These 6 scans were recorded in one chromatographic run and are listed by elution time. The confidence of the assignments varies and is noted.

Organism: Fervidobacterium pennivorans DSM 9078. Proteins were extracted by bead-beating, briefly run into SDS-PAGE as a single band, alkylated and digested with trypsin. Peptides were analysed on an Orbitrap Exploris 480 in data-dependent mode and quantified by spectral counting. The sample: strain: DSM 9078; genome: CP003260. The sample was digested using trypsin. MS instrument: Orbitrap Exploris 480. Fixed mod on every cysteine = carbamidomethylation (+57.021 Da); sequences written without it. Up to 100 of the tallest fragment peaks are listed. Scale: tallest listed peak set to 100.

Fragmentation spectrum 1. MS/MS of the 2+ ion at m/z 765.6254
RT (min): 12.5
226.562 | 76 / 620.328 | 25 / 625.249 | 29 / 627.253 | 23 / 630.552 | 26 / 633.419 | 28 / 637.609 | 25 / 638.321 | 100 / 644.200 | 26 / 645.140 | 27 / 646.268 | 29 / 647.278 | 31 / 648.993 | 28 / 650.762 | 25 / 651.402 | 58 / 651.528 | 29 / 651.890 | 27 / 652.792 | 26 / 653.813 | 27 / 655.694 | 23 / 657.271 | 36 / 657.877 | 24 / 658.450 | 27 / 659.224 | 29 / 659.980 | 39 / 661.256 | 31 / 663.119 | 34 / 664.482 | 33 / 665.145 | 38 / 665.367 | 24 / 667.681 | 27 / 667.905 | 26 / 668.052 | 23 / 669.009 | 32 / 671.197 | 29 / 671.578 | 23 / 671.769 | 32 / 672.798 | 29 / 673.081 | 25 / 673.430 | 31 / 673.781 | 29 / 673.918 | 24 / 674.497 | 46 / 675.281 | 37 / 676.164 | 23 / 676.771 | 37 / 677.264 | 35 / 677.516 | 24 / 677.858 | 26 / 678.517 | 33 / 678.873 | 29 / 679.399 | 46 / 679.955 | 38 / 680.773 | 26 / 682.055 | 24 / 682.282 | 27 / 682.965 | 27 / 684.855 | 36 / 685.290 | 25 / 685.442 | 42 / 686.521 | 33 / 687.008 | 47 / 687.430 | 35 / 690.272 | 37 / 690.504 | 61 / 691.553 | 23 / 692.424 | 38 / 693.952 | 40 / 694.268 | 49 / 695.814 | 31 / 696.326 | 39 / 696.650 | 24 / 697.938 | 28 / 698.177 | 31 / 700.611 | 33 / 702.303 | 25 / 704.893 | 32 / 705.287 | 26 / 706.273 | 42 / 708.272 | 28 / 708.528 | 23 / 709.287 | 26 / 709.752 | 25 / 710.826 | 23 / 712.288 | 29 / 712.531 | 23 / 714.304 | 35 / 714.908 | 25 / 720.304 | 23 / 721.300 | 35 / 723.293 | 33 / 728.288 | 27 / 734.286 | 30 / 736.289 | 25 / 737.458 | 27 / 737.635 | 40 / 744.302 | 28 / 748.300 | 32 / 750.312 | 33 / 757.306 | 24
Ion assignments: none
Possible identities: not identified

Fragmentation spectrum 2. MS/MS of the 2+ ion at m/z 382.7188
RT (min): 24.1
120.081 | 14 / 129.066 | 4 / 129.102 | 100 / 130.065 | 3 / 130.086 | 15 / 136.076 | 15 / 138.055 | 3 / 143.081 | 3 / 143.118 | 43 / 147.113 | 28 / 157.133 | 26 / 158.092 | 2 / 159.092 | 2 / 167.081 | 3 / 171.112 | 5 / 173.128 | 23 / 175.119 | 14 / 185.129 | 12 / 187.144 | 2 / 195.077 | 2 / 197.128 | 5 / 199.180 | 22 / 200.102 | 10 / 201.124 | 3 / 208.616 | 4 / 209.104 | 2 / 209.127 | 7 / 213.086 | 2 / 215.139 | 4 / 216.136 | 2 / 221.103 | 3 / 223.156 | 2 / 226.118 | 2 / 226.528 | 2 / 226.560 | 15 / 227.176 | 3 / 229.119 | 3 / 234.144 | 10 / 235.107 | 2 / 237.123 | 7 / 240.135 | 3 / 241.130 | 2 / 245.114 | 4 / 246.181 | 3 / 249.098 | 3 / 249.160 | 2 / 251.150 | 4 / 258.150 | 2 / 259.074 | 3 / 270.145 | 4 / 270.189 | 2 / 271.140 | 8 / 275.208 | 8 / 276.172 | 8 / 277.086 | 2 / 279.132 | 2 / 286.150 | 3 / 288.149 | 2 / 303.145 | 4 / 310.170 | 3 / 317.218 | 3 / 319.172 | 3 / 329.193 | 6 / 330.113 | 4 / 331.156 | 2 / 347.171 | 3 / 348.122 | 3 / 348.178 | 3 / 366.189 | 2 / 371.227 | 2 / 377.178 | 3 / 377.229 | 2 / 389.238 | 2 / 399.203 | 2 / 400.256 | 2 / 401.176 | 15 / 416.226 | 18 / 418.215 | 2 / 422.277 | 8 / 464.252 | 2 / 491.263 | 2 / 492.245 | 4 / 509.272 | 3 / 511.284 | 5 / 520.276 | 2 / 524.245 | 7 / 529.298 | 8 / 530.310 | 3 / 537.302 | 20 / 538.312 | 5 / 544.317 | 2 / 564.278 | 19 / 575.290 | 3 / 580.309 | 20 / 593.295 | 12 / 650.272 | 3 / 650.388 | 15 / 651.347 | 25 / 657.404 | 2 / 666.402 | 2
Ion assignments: 147.11 is y1, 234.14 is y2, 509.27 is y4, 580.31 is y5, 651.35 is y6, 185.13 is b2, 129.10 is y1-H2O, 130.09 is y1-NH3, 216.14 is y2-H2O, 491.26 is y4-H2O, 492.25 is y4-NH3, 157.13 is a2, 271.14 is internal-AAQ, 347.17 is internal-AQF, 120.08 is imm F
Possible identities:
* LAAQFSK (75%)

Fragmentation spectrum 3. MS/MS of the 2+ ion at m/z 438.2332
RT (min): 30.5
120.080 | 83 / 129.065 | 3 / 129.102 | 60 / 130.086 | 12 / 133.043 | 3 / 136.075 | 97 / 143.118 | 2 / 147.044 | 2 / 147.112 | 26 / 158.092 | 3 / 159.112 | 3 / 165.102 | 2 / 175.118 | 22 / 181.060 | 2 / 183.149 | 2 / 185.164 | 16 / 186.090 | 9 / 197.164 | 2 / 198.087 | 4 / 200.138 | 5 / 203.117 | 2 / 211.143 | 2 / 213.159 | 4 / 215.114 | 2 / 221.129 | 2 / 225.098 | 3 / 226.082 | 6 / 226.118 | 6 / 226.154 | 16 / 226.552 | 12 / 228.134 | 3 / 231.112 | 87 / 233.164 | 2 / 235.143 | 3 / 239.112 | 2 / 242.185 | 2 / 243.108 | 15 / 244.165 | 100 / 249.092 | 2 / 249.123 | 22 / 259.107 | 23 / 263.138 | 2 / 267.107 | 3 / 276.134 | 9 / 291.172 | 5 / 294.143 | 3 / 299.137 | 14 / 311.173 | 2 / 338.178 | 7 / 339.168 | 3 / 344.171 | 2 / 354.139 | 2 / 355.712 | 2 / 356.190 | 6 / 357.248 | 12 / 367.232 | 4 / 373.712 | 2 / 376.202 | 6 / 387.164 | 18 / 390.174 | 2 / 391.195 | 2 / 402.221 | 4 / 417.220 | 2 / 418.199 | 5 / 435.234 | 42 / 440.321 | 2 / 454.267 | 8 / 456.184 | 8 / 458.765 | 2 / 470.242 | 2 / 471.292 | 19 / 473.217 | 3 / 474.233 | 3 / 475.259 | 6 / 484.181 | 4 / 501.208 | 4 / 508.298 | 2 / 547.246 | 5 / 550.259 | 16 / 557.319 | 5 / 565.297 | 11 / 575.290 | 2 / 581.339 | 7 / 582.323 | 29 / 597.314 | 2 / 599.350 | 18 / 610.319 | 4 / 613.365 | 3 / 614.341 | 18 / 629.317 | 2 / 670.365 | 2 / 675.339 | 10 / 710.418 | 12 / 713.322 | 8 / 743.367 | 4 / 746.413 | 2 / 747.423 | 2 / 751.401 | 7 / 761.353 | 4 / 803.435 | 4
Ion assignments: 147.11 is y1, 244.17 is y2, 357.25 is y3, 471.29 is y4, 599.35 is y5, 746.41 is y6, 373.71 is y6++, 129.10 is y1-H2O, 130.09 is y1-NH3, 226.15 is y2-H2O, 454.27 is y4-NH3, 582.32 is y5-NH3, 259.11 is b2-H2O, 387.16 is b3-H2O, 501.21 is b4-H2O, 249.12 is a2, 356.19 is internal-QNL, 390.17 is internal-FQN, 120.08 is imm F
Possible identities:
* EFQNLPK (99%)
Molecular formula: C40H62N10O12; Bonds covered: 6 of 6; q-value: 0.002

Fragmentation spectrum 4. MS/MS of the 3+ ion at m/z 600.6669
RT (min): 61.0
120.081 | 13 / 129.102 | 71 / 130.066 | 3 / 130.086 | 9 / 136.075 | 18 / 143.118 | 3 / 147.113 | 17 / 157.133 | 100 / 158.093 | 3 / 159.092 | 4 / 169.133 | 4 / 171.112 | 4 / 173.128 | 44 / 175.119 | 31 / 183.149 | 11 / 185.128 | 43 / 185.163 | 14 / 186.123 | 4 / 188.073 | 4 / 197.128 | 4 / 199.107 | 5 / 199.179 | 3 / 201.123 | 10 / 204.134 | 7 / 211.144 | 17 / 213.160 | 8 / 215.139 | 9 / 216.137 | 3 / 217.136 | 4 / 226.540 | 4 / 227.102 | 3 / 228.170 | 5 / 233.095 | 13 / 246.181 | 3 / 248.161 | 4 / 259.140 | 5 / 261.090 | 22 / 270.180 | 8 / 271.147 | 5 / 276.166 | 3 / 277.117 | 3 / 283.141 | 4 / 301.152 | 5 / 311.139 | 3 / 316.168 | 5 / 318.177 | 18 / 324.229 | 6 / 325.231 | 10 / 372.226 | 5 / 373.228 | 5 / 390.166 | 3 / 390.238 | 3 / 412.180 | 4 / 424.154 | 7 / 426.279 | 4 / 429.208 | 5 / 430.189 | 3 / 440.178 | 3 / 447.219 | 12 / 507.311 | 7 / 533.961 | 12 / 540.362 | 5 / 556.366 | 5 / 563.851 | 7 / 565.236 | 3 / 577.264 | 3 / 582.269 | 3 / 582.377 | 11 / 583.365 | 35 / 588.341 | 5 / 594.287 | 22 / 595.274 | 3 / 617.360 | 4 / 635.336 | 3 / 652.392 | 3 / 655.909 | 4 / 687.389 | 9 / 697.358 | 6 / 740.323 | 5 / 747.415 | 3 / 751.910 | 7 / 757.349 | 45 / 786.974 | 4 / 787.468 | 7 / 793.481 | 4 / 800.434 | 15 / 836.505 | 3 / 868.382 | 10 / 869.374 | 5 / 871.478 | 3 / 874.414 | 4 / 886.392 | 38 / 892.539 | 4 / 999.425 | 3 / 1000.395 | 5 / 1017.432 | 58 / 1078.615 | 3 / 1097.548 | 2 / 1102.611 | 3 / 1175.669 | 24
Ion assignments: 147.11 is y1, 248.16 is y2, 390.24 is y4, 617.36 is y7, 787.47 is y9, 687.39 is y14++, 751.91 is y15++, 800.43 is y16++, 533.96 is y16+++, 201.12 is b2, 129.10 is y1-H2O, 130.09 is y1-NH3, 372.23 is y4-H2O, 871.48 is y10-NH3, 173.13 is a2, 270.18 is a3
Possible identities:
* SLPESLRETGLGGIAATK (90%)
Molecular formula: C77H134N22O27; Bonds covered: 8 of 17; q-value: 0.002
Probable second peptide in the scan: AIMEYFENGK, 2+, precursor 601.28. Ions: 185.13 is b2, 204.13 is y2, 316.17 is b3, 318.18 is y3, 447.22 is y4, 594.29 is y5, 757.35 is y6, 886.39 is y7, 1017.43 is y8

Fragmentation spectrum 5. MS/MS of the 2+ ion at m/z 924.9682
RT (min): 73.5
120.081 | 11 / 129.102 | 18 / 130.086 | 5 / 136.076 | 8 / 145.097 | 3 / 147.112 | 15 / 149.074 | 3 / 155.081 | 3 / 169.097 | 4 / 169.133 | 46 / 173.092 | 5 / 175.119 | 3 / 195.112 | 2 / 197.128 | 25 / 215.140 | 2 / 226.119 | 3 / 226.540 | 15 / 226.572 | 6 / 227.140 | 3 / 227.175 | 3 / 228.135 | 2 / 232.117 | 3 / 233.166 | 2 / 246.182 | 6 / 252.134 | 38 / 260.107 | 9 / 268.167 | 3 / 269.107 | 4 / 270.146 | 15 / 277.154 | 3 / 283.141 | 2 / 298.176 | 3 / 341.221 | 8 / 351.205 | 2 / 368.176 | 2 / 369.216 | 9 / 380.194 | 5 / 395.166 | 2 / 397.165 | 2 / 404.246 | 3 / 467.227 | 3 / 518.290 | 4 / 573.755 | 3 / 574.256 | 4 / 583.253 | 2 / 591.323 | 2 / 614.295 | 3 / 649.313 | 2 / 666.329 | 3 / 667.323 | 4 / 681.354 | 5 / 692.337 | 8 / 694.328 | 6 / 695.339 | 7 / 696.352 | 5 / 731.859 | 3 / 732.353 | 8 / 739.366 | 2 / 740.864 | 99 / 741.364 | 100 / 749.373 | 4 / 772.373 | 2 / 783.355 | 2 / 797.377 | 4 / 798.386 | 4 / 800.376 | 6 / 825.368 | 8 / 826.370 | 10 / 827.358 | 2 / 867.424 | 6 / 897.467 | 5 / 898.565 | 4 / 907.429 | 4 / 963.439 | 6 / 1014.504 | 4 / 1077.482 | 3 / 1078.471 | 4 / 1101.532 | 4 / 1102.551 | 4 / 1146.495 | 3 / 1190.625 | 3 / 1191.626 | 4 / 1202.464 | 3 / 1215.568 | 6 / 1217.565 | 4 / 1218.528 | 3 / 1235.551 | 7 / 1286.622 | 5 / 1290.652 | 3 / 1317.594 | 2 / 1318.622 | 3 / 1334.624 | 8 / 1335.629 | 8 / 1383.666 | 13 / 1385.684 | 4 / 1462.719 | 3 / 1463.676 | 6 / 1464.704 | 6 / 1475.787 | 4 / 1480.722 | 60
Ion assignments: none
Possible identities: no confident match

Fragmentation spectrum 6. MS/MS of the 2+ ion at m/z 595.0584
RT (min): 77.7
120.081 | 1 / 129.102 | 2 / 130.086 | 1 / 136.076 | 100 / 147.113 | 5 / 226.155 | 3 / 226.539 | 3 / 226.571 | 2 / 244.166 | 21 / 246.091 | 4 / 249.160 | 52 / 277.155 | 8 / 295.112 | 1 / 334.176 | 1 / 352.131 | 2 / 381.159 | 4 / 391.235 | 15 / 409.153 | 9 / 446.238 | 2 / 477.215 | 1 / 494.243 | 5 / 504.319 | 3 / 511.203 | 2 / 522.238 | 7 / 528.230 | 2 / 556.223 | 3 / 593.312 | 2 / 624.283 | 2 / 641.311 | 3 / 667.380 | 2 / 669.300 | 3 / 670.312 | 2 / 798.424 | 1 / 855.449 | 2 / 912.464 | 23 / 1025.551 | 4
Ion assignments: none
Possible identities: no reliable match
Several fragments fit a peptide of similar m/z: YLGGMYIFPK, 2+, precursor 594.81. Ions: 147.11 is y1, 244.17 is y2, 277.16 is b2, 334.18 is b3, 391.24 is y3, 504.32 is y4, 522.24 is b5, 667.38 is y5, 798.42 is y6, 855.45 is y7, 912.46 is y8, 1025.55 is y9